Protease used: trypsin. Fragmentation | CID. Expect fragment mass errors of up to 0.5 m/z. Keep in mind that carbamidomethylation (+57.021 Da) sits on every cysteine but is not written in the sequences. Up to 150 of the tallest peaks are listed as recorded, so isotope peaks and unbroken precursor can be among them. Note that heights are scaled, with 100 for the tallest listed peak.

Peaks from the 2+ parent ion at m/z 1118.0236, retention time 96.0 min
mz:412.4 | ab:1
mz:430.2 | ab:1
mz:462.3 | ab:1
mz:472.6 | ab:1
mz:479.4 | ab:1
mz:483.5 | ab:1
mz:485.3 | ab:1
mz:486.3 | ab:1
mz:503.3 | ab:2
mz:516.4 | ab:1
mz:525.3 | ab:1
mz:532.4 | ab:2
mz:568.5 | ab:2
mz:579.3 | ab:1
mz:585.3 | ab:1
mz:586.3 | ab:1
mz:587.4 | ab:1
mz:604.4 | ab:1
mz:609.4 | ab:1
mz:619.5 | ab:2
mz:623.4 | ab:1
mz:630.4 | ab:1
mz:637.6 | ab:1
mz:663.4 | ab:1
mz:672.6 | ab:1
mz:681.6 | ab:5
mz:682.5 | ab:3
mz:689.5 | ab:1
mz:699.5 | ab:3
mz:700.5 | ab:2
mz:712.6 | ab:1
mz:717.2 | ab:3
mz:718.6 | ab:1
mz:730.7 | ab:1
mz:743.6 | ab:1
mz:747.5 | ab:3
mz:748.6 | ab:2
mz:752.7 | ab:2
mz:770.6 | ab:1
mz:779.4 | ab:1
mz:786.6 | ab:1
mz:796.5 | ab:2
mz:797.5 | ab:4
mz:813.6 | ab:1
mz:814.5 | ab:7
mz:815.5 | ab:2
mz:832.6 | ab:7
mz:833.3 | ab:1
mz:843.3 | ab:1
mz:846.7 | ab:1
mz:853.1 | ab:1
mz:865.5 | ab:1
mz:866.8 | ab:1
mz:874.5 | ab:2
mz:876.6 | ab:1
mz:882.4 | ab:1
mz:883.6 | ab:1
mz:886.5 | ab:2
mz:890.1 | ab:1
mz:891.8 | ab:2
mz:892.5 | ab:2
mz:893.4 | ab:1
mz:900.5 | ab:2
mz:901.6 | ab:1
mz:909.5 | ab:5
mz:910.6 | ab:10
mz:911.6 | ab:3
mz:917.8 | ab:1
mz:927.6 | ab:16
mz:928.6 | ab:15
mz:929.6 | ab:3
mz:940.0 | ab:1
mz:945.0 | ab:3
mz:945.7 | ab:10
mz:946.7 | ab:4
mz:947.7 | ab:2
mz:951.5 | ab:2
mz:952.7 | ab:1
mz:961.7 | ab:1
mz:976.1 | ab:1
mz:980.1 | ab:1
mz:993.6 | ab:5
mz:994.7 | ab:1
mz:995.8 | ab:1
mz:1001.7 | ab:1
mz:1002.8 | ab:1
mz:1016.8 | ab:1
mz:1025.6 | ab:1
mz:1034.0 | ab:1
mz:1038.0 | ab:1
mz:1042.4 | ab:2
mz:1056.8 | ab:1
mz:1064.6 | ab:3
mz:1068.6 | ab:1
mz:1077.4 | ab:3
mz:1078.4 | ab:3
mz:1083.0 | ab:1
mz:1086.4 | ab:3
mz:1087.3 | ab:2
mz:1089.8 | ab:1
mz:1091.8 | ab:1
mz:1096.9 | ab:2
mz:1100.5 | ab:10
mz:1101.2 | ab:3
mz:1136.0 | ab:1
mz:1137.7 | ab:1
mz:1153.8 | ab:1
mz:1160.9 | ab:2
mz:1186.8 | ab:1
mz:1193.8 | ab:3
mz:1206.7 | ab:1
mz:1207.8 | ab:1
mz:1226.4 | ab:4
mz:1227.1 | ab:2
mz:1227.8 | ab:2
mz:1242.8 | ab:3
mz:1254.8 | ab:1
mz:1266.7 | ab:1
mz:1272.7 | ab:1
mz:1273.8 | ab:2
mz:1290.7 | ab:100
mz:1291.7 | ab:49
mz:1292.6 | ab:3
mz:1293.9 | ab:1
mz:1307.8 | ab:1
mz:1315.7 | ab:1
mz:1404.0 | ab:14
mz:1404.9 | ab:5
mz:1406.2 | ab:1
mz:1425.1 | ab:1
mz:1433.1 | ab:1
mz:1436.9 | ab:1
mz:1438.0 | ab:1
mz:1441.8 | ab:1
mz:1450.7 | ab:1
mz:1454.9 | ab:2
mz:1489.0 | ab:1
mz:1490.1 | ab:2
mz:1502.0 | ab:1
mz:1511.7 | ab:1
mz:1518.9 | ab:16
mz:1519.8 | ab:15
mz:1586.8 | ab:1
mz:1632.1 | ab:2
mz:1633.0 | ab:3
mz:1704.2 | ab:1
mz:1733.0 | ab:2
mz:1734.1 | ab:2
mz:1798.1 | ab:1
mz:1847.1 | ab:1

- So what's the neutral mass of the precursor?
  Applying (m/z − 1.00728) × 2 yields 2234.033 Da.

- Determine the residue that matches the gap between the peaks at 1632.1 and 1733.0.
  The interval measures 100.9 and matches threonine (T), residue mass 101.0.

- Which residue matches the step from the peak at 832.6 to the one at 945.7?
  They sit 113.1 apart, and that matches leucine or isoleucine (L/I) (residue mass 113.1).

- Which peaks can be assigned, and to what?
  747.5 (y6), 993.6 (y8 +M(+15.99)V), 1064.6 (y9 +A), 1193.8 (y10 +E), 1290.7 (y11 +P), 1404.0 (y12 +I), 1518.9 (y13 +D), 1632.1 (y14 +I), 1733.0 (y15 +T), 503.3 (b5), 832.6 (b8 +TID), 945.7 (b9 +I), 1242.8 (b12 +PEA), 699.5 (b7-18), 814.5 (b8-18), 927.6 (b9-18), 748.6 (y6+i), 815.5 (b8-18+i), 946.7 (b9+i), 994.7 (y8+i), 1291.7 (y11+i), 1404.9 (y12+i), 1519.8 (y13+i), 1734.1 (y15+i)

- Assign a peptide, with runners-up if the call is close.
  ATDNTTIDIPEAM(+15.99)VNTELDR (near certain)

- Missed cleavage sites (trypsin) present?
  Missed cleavages: none.

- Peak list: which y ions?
  y6, y8, y9, y10, y11, y12, y13, y14 and y15.